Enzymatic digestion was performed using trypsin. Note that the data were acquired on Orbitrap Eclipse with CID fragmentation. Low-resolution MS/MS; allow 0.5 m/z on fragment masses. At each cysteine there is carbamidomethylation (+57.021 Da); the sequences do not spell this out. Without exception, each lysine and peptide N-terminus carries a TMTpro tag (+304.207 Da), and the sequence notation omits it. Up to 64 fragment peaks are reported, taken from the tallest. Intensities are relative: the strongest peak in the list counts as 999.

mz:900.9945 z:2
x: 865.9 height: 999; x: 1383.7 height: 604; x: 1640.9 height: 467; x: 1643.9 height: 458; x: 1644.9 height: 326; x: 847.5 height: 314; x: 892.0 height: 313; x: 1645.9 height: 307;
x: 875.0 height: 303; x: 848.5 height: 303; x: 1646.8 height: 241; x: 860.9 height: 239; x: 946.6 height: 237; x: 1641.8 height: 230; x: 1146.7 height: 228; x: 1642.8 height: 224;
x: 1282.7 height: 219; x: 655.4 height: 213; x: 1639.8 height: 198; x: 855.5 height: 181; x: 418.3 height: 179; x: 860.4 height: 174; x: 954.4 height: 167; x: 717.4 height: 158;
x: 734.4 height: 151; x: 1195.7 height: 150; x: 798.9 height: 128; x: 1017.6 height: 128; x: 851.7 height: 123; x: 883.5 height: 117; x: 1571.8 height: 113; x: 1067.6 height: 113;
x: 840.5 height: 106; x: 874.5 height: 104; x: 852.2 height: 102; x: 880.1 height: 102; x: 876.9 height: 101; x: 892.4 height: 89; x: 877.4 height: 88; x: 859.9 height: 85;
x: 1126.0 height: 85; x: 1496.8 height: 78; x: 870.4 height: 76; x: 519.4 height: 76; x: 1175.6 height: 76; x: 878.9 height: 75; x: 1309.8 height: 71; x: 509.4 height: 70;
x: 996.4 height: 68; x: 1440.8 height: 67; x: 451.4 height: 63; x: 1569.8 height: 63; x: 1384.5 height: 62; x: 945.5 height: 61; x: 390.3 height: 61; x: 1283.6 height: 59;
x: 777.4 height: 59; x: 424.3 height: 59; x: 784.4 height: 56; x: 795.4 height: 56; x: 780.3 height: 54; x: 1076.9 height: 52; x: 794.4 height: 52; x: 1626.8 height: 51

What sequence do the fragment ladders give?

The uncharged mass of the precursor at m/z 900.9945 (2+) is 1799.974 Da.

The y ions, taken from the C-terminus, build up from water plus a proton (19.018):
y(n) 655.4: +636.4 = an unresolved gap
y(n) 784.4: +129.0 = E
y(n) 855.5: +71.1 = A
y(n) 954.4: +98.9 = V
y(n) 1067.6: +113.2 = L/I
y(n) 1195.7: +128.1 = Q
y(n) 1282.7: +87.0 = S
y(n) 1383.7: +101.0 = T
From the final y ion to the whole peptide (MH+): 417.3 = L/I with the terminal +304.21

In the b series, reading runs from the N-terminus and begins at a proton (1.007):
b1 418.3: +417.3 = L/I with the terminal +304.21
b2 519.4: +101.1 = T
b4 734.4: +215.0 = possibly N + T, or Q + S
b5 847.5: +113.1 = L/I
b6 946.6: +99.1 = V
b7 1017.6: +71.0 = A
b8 1146.7: +129.1 = E
b9 1309.8: +163.1 = Y
b10 1440.8: +131.0 = M
b(n) 1626.8: +186.0 = possibly W, or A + D, or E + G, or S + V
From the last b ion up to MH+ less water: 156.2 = R

Together the steps give LTSQLVAEYM<gap 186.0>R, with each open stretch written as its mass. Read L as L or I.

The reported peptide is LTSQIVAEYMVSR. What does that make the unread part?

VS accounts for the 186.0 gap (calc. 186.100).
The peptide's calculated mass is 1799.978 Da.

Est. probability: 99%
Assigned peaks:
mz,ion
1383.7,y(12)
847.5,b(5)
892.0,p-18^2
946.6,b(6)
1146.7,b(8)
1282.7,y(11)
655.4,y(5)
855.5,y(7)
418.3,b(1)
954.4,y(8)
717.4,b(4)-17
734.4,b(4)
1195.7,y(10)
1017.6,b(7)
1067.6,y(9)
519.4,b(2)
1309.8,b(9)
1440.8,b(10)
390.3,a(1)
1283.6,y(11) isotope
784.4,y(6)
1626.8,b(12)